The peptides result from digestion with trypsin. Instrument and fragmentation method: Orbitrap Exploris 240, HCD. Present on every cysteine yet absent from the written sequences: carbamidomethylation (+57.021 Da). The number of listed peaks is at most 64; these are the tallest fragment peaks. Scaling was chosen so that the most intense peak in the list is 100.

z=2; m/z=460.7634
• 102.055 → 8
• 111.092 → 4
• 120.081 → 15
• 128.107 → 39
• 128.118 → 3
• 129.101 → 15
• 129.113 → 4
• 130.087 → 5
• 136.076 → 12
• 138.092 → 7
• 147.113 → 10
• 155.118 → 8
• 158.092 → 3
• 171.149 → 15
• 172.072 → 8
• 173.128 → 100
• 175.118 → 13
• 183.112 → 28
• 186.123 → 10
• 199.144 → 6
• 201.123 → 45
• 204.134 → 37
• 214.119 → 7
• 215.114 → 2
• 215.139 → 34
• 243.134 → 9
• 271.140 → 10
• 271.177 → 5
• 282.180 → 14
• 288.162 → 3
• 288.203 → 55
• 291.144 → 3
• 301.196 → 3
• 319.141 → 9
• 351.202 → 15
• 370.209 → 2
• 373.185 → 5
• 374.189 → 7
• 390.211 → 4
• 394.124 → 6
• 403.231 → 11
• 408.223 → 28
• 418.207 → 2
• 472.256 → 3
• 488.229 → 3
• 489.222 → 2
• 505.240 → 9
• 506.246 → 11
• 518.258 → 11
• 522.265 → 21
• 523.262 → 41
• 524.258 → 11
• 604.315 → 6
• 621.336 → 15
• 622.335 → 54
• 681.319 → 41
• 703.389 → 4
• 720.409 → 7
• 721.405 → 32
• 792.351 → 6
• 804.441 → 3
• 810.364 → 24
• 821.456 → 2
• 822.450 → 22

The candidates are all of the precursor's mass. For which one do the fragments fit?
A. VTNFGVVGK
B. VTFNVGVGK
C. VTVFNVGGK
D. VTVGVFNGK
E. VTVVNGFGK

Option E: VTVVNGFGK. A count of matched b and y ions gives 5 for A, 5 for B, 6 for C, 6 for D and 9 for E.

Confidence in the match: almost certain
Peak annotations:
120.081,imm F
129.101,y1-18
130.087,y1-17
147.113,y1
173.128,a2
183.112,b2-18
186.123,y2-18
201.123,b2
204.134,y2
271.140,internal-VNG
282.180,b3-18
319.141,internal-NGF
351.202,y3
370.209,internal-VVNG
390.211,y4-18
408.223,y4
418.207,internal-VNGF
505.240,y5-17
522.265,y5
604.315,y6-17
621.336,y6
720.409,y7
821.456,y8